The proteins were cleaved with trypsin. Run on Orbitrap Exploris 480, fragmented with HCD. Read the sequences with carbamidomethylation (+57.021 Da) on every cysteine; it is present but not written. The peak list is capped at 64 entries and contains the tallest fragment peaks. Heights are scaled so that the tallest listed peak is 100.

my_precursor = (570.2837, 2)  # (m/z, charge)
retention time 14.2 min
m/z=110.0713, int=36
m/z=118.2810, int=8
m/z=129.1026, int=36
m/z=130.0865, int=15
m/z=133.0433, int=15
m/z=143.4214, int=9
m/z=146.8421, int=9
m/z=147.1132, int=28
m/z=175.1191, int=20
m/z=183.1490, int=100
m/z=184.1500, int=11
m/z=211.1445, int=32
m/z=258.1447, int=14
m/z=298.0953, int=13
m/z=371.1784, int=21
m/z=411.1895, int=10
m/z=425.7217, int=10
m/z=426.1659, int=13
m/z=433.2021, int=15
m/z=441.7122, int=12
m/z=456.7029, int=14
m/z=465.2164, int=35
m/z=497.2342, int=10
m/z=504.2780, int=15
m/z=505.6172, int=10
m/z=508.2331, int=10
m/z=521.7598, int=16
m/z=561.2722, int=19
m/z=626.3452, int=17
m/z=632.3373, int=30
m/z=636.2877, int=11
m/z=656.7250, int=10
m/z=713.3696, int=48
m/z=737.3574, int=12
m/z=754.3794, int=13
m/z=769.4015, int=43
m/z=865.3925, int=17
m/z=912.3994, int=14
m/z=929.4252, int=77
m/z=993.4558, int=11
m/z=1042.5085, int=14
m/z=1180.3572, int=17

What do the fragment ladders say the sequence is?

Neutral mass 1138.553 Da (precursor m/z 570.2837, 2+).

y series, C-terminal end first, starting from the mass of water plus a proton (19.018):
y1 147.1132: +128.0954 = K
y(n) 504.2780: +357.1648 = a gap, not read here
y(n) 632.3373: +128.0593 = Q
y(n) 769.4015: +137.0642 = H
y(n) 929.4252: +160.0237 = C(+57.02)
y(n) 1042.5085: +113.0833 = L/I
Last y -> MH+ (whole peptide): 97.05 = P

b ladder, read from the N-terminal end, beginning with a proton (1.007):
b2 211.1445: +210.1372 = a gap consistent with L/I + P
b3 371.1784: +160.0339 = C(+57.02)
b4 508.2331: +137.0547 = H
b5 636.2877: +128.0546 = Q
b7 865.3925: +229.1048 = a gap consistent with Q + T
b8 993.4558: +128.0633 = Q
Going from the last b ion to the whole peptide (MH+ minus water): 128.09 = K

These singly charged ions give only part of the sequence: PLCHQ[229.1048 Da]QK. L = Leu or Ile.

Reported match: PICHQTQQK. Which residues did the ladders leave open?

- TQ: calculated 229.106, observed 229.1048
Its calculated mass is 1138.555 Da, and the precursor gives 1138.553.

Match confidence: secure, 99%
Fragment annotation: 147.1132 (y(1)); 504.2780 (y(4)); 632.3373 (y(5)); 769.4015 (y(6)); 929.4252 (y(7)); 465.2164 (y(7)²⁺); 1042.5085 (y(8)); 521.7598 (y(8)²⁺); 211.1445 (b(2)); 371.1784 (b(3)); 508.2331 (b(4)); 636.2877 (b(5)); 865.3925 (b(7)); 433.2021 (b(7)²⁺); 993.4558 (b(8)); 497.2342 (b(8)²⁺); 129.1026 (y(1)-H2O); 130.0865 (y(1)-NH3); 258.1447 (y(2)-NH3); 912.3994 (y(7)-NH3); 456.7029 (y(7)-NH3²⁺); 183.1490 (a(2)); 298.0953 (CH internal); 110.0713 (imm. H); 133.0433 (imm. C(cam)); 184.1500 (a(2) 13C)